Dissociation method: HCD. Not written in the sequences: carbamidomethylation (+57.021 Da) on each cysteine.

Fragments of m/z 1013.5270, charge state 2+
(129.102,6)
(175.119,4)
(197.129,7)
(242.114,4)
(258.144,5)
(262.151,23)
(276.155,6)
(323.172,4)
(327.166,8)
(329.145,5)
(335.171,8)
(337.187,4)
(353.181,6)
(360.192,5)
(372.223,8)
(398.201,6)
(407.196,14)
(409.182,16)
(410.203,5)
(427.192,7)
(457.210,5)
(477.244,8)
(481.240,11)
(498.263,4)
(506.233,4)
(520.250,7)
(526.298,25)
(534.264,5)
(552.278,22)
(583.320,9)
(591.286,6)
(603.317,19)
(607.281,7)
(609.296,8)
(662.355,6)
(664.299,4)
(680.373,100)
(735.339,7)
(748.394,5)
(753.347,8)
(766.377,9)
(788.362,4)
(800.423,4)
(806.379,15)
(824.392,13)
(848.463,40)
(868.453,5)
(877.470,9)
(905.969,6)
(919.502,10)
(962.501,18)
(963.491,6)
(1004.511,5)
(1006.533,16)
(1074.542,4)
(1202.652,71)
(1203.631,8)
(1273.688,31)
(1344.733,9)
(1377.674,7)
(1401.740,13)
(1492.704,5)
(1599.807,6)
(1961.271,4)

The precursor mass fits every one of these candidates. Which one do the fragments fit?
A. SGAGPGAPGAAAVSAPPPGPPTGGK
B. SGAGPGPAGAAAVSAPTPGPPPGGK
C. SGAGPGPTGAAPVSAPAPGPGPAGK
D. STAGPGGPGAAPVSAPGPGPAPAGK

C: SGAGPGPTGAAPVSAPAPGPGPAGK. Looking at matched b and y ions, we get 4 for A, 4 for B, 17 for C and 10 for D.

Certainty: strong
Interpreted peaks: 372.223 -> y4 | 526.298 -> y6 | 583.320 -> y7 | 680.373 -> y8 | 848.463 -> y10 | 919.502 -> y11 | 1006.533 -> y12 | 1202.652 -> y14 | 1273.688 -> y15 | 1344.733 -> y16 | 1401.740 -> y17 | 800.423 -> y19++ | 877.470 -> y21++ | 905.969 -> y22++ | 427.192 -> b6 | 753.347 -> b10 | 824.392 -> b11 | 129.102 -> y1-H2O | 258.144 -> y3-NH3 | 868.453 -> y21-H2O++ | 409.182 -> b6-H2O | 506.233 -> b7-H2O | 607.281 -> b8-H2O | 664.299 -> b9-H2O | 735.339 -> b10-H2O | 806.379 -> b11-H2O | 1004.511 -> parent-H2O++ | 197.129 -> internal-PV | 323.172 -> internal-PAPG | 327.166 -> internal-PTGA | 337.187 -> internal-APAP | 353.181 -> internal-PGPT | 398.201 -> internal-PTGAA | 410.203 -> internal-PGPTG | 477.244 -> internal-PAPGPG | 481.240 -> internal-PGPTGA